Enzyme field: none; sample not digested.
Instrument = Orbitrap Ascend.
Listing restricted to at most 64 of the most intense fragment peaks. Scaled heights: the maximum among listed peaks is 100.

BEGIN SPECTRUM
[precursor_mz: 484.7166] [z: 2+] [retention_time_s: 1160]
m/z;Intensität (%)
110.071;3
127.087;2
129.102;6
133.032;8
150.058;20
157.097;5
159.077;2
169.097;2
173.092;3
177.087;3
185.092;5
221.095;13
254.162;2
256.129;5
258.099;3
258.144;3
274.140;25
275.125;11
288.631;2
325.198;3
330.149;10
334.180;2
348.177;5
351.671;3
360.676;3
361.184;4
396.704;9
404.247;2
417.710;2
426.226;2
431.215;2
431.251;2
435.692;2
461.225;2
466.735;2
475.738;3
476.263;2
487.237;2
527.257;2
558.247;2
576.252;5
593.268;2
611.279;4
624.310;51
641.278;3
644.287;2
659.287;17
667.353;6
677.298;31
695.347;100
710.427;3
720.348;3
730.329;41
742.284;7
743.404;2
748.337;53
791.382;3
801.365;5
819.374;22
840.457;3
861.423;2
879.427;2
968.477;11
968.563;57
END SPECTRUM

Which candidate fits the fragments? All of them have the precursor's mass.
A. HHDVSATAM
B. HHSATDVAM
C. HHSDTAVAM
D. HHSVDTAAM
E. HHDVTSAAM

D: HHSVDTAAM. Matching b and y ions: 7 for A, 5 for B, 5 for C, 9 for D and 6 for E.

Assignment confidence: 99%
Labelled peaks:
ion	m/z
y1	150.058
y2	221.095
b2	275.125
b4	461.225
b5	576.252
b5++	288.631
b6	677.298
b7	748.337
b8	819.374
b5-H2O	558.247
b6-H2O	659.287
b6-H2O++	330.149
b7-H2O	730.329
b8-H2O	801.365
a8	791.382
immonium H	110.071